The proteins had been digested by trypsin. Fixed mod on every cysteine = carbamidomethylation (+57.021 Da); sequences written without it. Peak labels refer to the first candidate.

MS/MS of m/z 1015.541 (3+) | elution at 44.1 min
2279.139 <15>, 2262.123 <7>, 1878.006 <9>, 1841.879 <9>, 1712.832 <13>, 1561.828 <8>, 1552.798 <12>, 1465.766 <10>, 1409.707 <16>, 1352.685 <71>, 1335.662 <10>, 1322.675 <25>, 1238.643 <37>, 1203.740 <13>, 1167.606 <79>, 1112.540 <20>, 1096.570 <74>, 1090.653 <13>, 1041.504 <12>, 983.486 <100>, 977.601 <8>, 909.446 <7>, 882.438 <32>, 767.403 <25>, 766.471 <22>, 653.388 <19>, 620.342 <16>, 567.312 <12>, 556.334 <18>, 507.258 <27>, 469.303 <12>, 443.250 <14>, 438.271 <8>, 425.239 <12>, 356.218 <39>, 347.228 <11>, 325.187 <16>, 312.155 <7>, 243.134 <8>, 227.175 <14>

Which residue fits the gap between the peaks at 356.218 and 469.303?
gap=113.085; residue=leucine or isoleucine (L/I); residue mass=113.084

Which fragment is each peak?
y3 at 347.228, y4 at 507.258, y5 at 620.342, y6 at 767.403, y7 at 882.438, y8 at 983.486, y9 at 1096.570, y10 at 1167.606, y11 at 1238.643, y12 at 1352.685, y13 at 1465.766, y14 at 1552.798, y15 at 1712.832, y16 at 1841.879, y20 at 2279.139, y25++ at 1409.707, b2 at 227.175, b3 at 356.218, b4 at 469.303, b5 at 556.334, b6 at 653.388, b7 at 766.471, b10 at 1090.653, b11 at 1203.740, b17 at 1878.006, y12-NH3 at 1335.662, y20-NH3 at 2262.123, b14-H2O at 1561.828, internal LE at 243.134, internal PIN at 325.187, internal LPIN at 438.271, internal LEIS at 443.250, internal PINIE at 567.312

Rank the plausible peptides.
LLEISPLPINIECSINAAITDFLCSLK, high